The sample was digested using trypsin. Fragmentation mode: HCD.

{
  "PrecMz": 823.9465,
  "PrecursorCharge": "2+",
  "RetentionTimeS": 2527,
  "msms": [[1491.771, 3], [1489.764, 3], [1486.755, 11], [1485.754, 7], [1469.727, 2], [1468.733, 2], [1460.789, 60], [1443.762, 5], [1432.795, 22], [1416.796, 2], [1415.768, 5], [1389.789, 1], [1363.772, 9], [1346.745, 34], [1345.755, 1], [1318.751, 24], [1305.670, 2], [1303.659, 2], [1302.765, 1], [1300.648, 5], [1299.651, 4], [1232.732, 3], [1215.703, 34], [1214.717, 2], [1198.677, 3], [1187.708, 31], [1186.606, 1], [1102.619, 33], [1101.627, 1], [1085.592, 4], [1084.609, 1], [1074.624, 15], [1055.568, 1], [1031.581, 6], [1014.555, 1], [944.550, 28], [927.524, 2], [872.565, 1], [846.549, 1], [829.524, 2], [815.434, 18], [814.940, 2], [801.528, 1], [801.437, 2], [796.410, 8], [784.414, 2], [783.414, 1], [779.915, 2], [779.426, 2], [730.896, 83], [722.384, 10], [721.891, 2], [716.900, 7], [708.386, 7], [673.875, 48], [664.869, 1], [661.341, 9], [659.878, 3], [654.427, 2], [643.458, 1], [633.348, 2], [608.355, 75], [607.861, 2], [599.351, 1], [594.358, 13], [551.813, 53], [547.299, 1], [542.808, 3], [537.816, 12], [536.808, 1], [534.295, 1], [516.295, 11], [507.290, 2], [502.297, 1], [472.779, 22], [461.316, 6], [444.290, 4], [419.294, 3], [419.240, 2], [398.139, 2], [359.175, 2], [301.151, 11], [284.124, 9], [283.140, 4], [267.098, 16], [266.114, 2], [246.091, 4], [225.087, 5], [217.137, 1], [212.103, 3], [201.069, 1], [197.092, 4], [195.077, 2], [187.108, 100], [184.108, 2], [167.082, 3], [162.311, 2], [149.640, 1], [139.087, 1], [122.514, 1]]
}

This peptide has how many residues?
13 residues long.

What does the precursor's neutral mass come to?
The neutral mass is 1645.878 Da, from (m/z − 1.00728) × 2.

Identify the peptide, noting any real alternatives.
(+304.21)-RPISADSAIMNPA, secure, 99%

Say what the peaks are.
int(NP-28) = 184.108, y2 = 187.108, int(NP) = 212.103, int(MN) = 246.091, y3-18 = 283.140, y3-17 = 284.124, y3 = 301.151, int(IMN) = 359.175, b1 = 461.316, b6^2+ = 472.779, b7-18^2+ = 507.290, b7^2+ = 516.295, b8-18^2+ = 542.808, b8^2+ = 551.813, b9-18^2+ = 599.351, b9^2+ = 608.355, a3 = 643.458, b3-17 = 654.427, b10-18^2+ = 664.869, b10^2+ = 673.875, b11-18^2+ = 721.891, b11-17^2+ = 722.384, b11^2+ = 730.896, b12^2+ = 779.426, a5 = 801.528, precursor-18^2+ = 814.940, precursor-17^2+ = 815.434, b5 = 829.524, b6-17 = 927.524, b6 = 944.550, b7-17 = 1014.555, b7 = 1031.581, a8 = 1074.624, b8-18 = 1084.609, b8-17 = 1085.592, b8 = 1102.619, a9 = 1187.708, b9-17 = 1198.677, b9 = 1215.703, a10 = 1318.751, b10 = 1346.745, a11 = 1432.795, b11-17 = 1443.762, b11 = 1460.789